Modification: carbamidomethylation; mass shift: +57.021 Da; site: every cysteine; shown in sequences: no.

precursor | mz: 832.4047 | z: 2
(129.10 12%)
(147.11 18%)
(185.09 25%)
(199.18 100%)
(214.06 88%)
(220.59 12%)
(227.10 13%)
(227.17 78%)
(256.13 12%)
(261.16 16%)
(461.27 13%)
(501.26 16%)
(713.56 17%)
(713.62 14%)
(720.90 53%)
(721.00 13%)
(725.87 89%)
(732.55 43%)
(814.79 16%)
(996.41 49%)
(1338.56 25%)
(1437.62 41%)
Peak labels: 147.11 = y1; 261.16 = y2; 461.27 = y4; 996.41 = y8; 1338.56 = y11; 1437.62 = y12; 227.17 = b2; 129.10 = y1-H2O; 199.18 = a2
Sequence: ILVDNLCDMETVNK [fairly confident]
PTMs: only the fixed ones
Elemental formula: C69H118N18O25S2
Calculated mass: 1662.7957 Da
Precursor mass error: -0.5 ppm
Cleavages seen: 6 of 13
Neutral mass: 1662.795 Da
Residues whose order the peaks leave open: D4-L6, C7-E10, T11-V12

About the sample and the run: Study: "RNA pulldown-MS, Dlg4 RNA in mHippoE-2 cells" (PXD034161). The sample was prepared from Mus musculus. Recorded for this sample: strain: mHippoE-2; material: hippocampal cell line lysate; extract: RNA pulldown, streptavidin-agarose, biotin elution. The sample was digested using trypsin. Acquisition instrument: Q Exactive HF.